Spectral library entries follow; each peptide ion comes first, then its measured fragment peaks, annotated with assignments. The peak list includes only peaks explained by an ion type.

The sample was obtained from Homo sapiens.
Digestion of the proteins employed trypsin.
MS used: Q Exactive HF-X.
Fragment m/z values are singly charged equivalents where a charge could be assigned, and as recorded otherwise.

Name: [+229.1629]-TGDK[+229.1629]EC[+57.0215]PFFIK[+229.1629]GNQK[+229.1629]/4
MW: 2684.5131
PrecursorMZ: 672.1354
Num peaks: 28
102.06 2 imm. E
120.08 4 imm. F
230.17 58 cleaved tag
331.22 3 b1
376.28 12 y1
487.31 2 y2-17
503.27 12 b3
504.34 3 y2
618.38 2 y3
675.40 13 y4
860.53 2 b4
961.58 3 a5
989.57 6 b5
1032.66 7 y5
1121.61 9 a6
1145.75 4 y6
1149.60 11 b6
1292.81 4 y7
1365.73 7 a8
1393.72 9 b8
1439.88 2 y8
1512.79 6 a9
1536.94 8 y9
1540.79 8 b9
1653.88 2 b10
1696.97 3 y10
2011.14 2 b11
2685.53 100 precursor
Posterior probability: 0.99

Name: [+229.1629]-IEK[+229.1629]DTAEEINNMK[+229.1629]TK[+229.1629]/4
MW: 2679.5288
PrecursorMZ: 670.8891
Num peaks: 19
102.06 7 imm. E
230.17 100 cleaved tag
315.26 9 a1
343.26 20 b1
376.28 21 y1
477.32 13 y2
834.58 8 y3
944.58 30 b4
965.62 6 y4
1045.63 6 b5
1116.67 7 b6
1193.71 8 y6
1245.71 14 b7
1346.76 5 a8
1374.76 30 b8
1487.84 6 b9
1601.88 8 b10
1715.92 8 b11
1736.97 6 y11
Posterior probability: 0.99

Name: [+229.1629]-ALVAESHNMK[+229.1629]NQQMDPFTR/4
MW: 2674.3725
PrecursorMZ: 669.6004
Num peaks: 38
102.06 6 imm. E
110.07 56 imm. H
175.12 16 y1
197.10 4 internal SH-28
217.13 5 internal PF-28
225.10 7 internal SH
230.17 36 cleaved tag
245.13 3 internal PF
259.14 5 y2-17
273.21 4 a1
276.17 3 y2
301.21 10 b1
386.30 3 a2
414.29 21 b2
503.26 6 y4-17
513.36 26 b3
520.29 100 y4
584.40 22 b4
685.45 5 a5
713.44 25 b5
747.39 3 y10^2
766.36 3 y6
772.48 3 a6
782.46 8 b6-18
800.47 22 b6
894.41 3 y7
909.54 8 a7
919.52 5 b7-18
937.53 8 b7
1051.58 14 b8
1136.52 3 y9
1539.88 4 b10
1624.82 5 y11
1653.92 7 b11
1738.86 9 y12
1781.98 6 b12
2139.08 4 b15-17
2156.11 4 b15
Posterior probability: 0.99